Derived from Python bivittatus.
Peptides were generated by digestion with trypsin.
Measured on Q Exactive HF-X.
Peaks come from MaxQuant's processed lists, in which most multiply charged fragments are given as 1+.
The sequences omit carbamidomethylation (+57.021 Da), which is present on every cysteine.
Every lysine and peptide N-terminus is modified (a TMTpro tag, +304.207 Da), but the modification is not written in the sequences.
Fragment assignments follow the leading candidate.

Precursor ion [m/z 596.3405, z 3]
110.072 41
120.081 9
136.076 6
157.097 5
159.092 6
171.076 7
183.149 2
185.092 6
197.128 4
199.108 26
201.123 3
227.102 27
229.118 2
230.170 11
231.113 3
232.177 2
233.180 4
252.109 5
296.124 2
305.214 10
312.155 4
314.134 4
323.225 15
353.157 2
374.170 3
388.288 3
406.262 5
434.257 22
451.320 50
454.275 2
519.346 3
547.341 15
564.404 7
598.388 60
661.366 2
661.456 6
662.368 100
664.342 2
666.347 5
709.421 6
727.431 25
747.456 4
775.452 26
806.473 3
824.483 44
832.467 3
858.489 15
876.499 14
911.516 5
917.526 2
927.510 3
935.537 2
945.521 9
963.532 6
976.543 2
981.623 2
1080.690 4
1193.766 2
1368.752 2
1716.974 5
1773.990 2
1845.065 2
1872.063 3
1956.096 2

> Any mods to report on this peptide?
Nope.

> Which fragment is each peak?
451.320  y1 +K
598.388  y2 +F
727.431  y3 +E
824.483  y4 +P
911.516  y5 +S
434.257  b1 +E
547.341  b2 +I
662.368  b3 +D
775.452  b4 +I
876.499  b5 +T
963.532  b6 +S
709.421  y3-H2O
806.473  y4-H2O
858.489  b5-H2O
945.521  b6-H2O
406.262  a1
519.346  a2
747.456  a4
935.537  a6
157.097  internal-SP-CO
185.092  internal-SP
199.108  internal-PE-CO
201.123  internal-ID-CO
227.102  internal-PE
229.118  internal-ID
296.124  internal-SPE-H2O
314.134  internal-SPE
374.170  internal-PEF
120.081  immonium F
305.214  whole tag

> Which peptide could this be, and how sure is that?
EIDITSPEFK (confidence 0.99)

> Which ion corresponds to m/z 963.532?
The ion b6 accounts for m/z 963.532: the first 6 residues (EIDITS), charge 1+.

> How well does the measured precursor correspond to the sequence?
Theoretical m/z = 596.3409, thus error = -0.7 ppm.

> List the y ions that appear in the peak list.
y1, y2, y3, y4 and y5.

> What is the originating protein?
Neuroblast differentiation-associated protein AHNAK-like (LOC103049786, A0A9F3QUL8), residues 172 to 181.